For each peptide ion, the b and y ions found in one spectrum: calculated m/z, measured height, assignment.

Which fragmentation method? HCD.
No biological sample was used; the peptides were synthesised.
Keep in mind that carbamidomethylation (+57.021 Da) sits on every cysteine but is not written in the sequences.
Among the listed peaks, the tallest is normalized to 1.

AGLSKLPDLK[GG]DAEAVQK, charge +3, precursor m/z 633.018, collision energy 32
(1327.69 0.230) = y11|(1002.52 0.170) = y8|(895.52 0.180) = b9|(828.45 0.390) = y14^2|(782.44 0.210) = b8|(762.41 0.090) = b14^2|(760.38 1.000) = y7|(720.89 0.110) = y12^2|
(664.35 0.370) = y11^2|(645.36 0.300) = y6|(574.32 0.200) = y5|(570.36 0.500) = b6|(558.31 0.110) = y9^2|(501.76 0.120) = y8^2|(457.28 0.140) = b5|(445.28 0.170) = y4|
(374.24 0.110) = y3|(329.18 0.110) = b4|(275.17 0.250) = y2|(242.15 0.180) = b3|(147.11 0.270) = y1|(129.07 0.190) = b2

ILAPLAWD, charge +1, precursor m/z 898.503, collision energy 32
(765.47 0.080) = b7|(672.34 0.220) = y6|(601.30 1.000) = y5|(579.39 0.190) = b6|(508.35 0.250) = b5|(395.27 0.350) = b4|(391.16 0.170) = y3|(320.12 0.250) = y2|
(298.21 0.210) = b3|(227.18 0.310) = b2

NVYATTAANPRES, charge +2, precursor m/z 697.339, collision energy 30
(1180.56 1.000) = y11|(1017.50 0.790) = y10|(946.46 0.870) = y9|(845.41 0.680) = y8|(792.39 0.030) = b8|(744.36 0.560) = y7|(721.35 0.030) = b7|(673.33 0.660) = y6|
(650.31 0.020) = b6|(602.29 0.340) = y5|(549.27 0.050) = b5|(488.25 0.490) = y4|(473.73 0.040) = y9^2|(448.22 0.180) = b4|(391.19 0.030) = y3|(377.18 0.580) = b3|
(214.12 0.880) = b2

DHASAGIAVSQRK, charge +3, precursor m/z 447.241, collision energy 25
(858.52 0.020) = y8|(723.34 0.420) = b8|(688.41 0.350) = y6|(652.30 0.420) = b7|(617.37 0.470) = y5|(544.31 1.000) = y11^2|(539.22 0.460) = b6|(518.30 0.850) = y4|
(508.80 0.360) = y10^2|(482.20 0.030) = b5|(465.28 0.070) = y9^2|(431.27 0.140) = y3|(429.76 0.060) = y8^2|(411.71 0.020) = b9^2|(411.16 0.020) = b4|(401.25 0.040) = y7^2|
(362.17 0.140) = b8^2|(344.71 0.280) = y6^2|(326.66 0.030) = b7^2|(324.13 0.170) = b3|(309.19 0.260) = y5^2|(303.21 0.020) = y2|(259.66 0.130) = y4^2|(253.09 0.540) = b2|
(147.11 0.060) = y1

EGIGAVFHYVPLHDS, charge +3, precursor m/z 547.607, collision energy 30
(1114.53 0.030) = y9|(967.46 0.080) = y8|(830.40 0.140) = y7|(756.39 0.050) = y14^2|(727.88 0.060) = y13^2|(671.33 1.000) = y12^2|(667.34 0.150) = y6|(642.82 0.230) = y11^2|
(607.30 0.340) = y10^2|(568.27 0.710) = y5|(557.77 0.320) = y9^2|(484.24 0.390) = y8^2|(471.22 0.040) = y4|(358.14 0.440) = y3|(300.16 0.020) = b3|(284.64 0.050) = y5^2|
(221.08 0.030) = y2|(187.07 0.150) = b2

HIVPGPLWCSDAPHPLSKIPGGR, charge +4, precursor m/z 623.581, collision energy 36
(1431.77 0.020) = y14|(1229.71 0.030) = y12|(1158.67 0.180) = y11|(1061.62 0.080) = y10|(924.56 0.950) = y9|(900.51 0.070) = b8|(889.44 0.130) = y16^2|(827.51 0.080) = y8|
(796.40 0.380) = y15^2|(716.39 0.310) = y14^2|(714.43 0.710) = y7|(672.87 0.110) = y13^2|(627.39 0.060) = y6|(615.36 0.250) = y12^2|(601.35 0.020) = b6|(579.84 0.150) = y11^2|
(531.31 0.120) = y10^2|(504.29 1.000) = b5|(499.30 0.120) = y5|(462.78 0.140) = y9^2|(450.76 0.040) = b8^2|(386.21 0.700) = y4|(357.72 0.020) = y7^2|(350.22 0.490) = b3|
(301.18 0.090) = b6^2|(289.16 0.030) = y3|(251.15 0.320) = b2|(232.14 0.010) = y2|(193.61 0.040) = y4^2|(175.12 0.070) = y1

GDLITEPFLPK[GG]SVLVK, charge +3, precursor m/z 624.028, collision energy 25
(1241.76 0.110) = y10|(997.64 0.070) = y8|(986.52 0.070) = b9|(884.56 0.410) = y7|(849.51 0.070) = y14^2|(812.95 0.150) = b14^2|(792.97 0.410) = y13^2|(736.43 0.710) = y12^2|
(685.91 0.080) = y11^2|(621.38 1.000) = y10^2|(500.27 0.040) = b5|(499.32 0.040) = y8^2|(442.78 0.270) = y7^2|(399.22 0.090) = b4|(286.14 0.390) = b3|(173.06 0.040) = b2|
(147.11 0.050) = y1

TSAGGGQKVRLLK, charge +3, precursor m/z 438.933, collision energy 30
(756.55 0.040) = y6|(628.45 0.060) = y5|(607.37 0.510) = y12^2|(563.86 1.000) = y11^2|(528.34 0.510) = y10^2|(499.83 0.150) = y9^2|(471.32 0.020) = y8^2|(260.20 0.020) = y2|
(189.09 0.190) = b2|(147.11 0.060) = y1

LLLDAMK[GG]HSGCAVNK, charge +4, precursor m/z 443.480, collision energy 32
(872.40 0.510) = y8|(772.87 0.190) = y13^2|(735.35 0.520) = y7|(716.33 1.000) = y12^2|(658.81 0.590) = y11^2|(648.31 0.190) = y6|(623.29 0.230) = y10^2|(557.77 0.450) = y9^2|
(436.71 0.100) = y8^2|(431.26 0.160) = y4|(372.19 0.070) = y9^3|(360.22 0.190) = y3|(261.16 0.790) = y2|(227.18 0.530) = b2|(147.11 0.440) = y1

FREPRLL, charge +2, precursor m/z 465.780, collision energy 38
(627.38 0.260) = y5|(530.27 0.060) = b4|(498.34 1.000) = y4|(433.22 0.440) = b3|(401.29 0.040) = y3|(392.25 0.040) = y6^2|(343.69 0.270) = b5^2|(304.18 0.310) = b2|
(245.19 0.050) = y2|(132.10 0.130) = y1

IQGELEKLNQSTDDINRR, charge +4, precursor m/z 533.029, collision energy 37
(944.48 0.170) = y16^2|(915.97 0.090) = y15^2|(889.45 0.080) = y7|(851.45 0.370) = y14^2|(794.91 0.610) = y13^2|(788.40 0.080) = y6|(730.38 0.870) = y12^2|(673.37 0.320) = y5|
(620.83 0.060) = b11^2|(567.97 0.060) = y14^3|(558.35 0.220) = y4|(552.77 1.000) = y9^2|(488.74 0.700) = y8^2|(445.23 0.120) = y7^2|(394.70 0.060) = y6^2|(337.19 0.500) = y5^2|
(299.17 0.090) = b3|(297.15 0.090) = y7^3|(279.68 0.410) = y4^2|(242.15 0.430) = b2|(175.12 0.550) = y1